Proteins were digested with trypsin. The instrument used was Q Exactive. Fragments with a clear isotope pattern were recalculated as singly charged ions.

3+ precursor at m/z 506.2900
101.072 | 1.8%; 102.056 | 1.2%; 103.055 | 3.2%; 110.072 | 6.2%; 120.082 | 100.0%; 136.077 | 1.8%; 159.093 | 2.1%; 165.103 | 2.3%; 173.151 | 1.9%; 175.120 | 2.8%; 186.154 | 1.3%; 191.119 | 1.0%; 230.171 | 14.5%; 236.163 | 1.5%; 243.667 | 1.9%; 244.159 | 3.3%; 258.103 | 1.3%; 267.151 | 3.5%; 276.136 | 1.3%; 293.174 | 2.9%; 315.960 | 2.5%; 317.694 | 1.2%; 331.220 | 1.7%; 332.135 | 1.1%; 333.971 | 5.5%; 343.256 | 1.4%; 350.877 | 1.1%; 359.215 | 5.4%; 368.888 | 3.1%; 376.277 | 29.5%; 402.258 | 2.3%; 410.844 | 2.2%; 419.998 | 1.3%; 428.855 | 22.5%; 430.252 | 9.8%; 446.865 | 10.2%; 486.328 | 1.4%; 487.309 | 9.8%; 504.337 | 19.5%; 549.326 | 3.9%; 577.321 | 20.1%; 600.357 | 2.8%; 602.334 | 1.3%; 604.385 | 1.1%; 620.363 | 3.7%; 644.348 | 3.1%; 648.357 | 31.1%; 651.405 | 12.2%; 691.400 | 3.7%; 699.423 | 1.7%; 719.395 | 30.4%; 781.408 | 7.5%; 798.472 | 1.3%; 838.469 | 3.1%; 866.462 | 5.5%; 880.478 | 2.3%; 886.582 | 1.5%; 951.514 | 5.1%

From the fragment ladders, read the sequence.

The precursor at m/z 506.2900, charge 3+, has a neutral mass of 1515.848 Da.

y ions read from the C-terminal end; the starting point is water plus a proton (19.018):
y1 376.277: +357.259 = K(+229.16)
y2 504.337: +128.060 = Q
y3 651.405: +147.068 = F
y4 798.472: +147.067 = F
Subtracting the last y ion from MH+: 718.38 = unidentified residues

The b series goes from the N-terminus, and its starting value is a proton (1.007):
b1 359.215: +358.208 = E with the terminal +229.16
b2 430.252: +71.037 = A
b3 577.321: +147.069 = F
b4 648.357: +71.036 = A
b5 719.395: +71.038 = A
b6 866.462: +147.067 = F
From the last b ion to the whole peptide (MH+, less water): 632.38 = unidentified residues

So the match is [TMT6plex]-EAFAAFFQK[TMT6plex], and its mass works out to 1515.849 Da.

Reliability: confident, 99%
Interpreted peaks: [(120.082, "imm F"), (648.357, "b4"), (719.395, "b5"), (376.277, "y1"), (577.321, "b3"), (504.337, "y2"), (230.171, "intact tag"), (651.405, "y3"), (487.309, "y2-NH3"), (430.252, "b2"), (866.462, "b6"), (359.215, "b1"), (549.326, "a3"), (691.400, "a5"), (620.363, "a4"), (244.159, "y2-NH3++"), (838.469, "a6"), (402.258, "a2"), (101.072, "imm Q"), (331.220, "a1"), (486.328, "y2-H2O"), (798.472, "y4"), (276.136, "int(FQ)"), (317.694, "y3-NH3++"), (102.056, "imm E")]